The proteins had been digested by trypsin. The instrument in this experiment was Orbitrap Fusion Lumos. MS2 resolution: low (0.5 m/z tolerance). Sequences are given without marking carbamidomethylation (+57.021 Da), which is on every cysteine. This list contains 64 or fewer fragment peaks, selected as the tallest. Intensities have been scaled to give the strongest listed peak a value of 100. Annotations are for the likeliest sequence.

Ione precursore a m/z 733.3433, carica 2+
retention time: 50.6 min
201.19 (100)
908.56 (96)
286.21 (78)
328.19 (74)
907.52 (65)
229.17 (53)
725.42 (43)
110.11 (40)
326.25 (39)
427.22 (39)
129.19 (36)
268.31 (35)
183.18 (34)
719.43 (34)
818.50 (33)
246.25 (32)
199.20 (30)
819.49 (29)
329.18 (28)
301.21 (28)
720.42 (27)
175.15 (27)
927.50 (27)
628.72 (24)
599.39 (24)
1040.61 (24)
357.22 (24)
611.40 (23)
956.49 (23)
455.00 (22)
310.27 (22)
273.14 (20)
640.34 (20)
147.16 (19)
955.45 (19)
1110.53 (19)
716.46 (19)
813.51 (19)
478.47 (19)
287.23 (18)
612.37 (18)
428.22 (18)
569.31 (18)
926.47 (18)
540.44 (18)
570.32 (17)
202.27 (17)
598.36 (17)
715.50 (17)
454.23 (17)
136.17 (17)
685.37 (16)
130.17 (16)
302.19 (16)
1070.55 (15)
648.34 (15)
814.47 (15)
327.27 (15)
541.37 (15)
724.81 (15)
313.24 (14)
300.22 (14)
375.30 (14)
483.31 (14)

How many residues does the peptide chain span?
Peptide length = 15 residues.

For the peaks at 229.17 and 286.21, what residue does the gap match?
For a gap of 57.04, the match is glycine (G), with residue mass 57.02.

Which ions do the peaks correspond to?
129.19 y1-H2O, 136.17 immonium Y, 147.16 y1, 201.19 a2, 229.17 b2, 268.31 b3-H2O, 286.21 b3, 310.27 y2, 357.22 b4, 454.23 y9++, 569.31 y5, 640.34 y6, 907.52 y9

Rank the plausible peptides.
DLGASDPGLASGDYK [secure]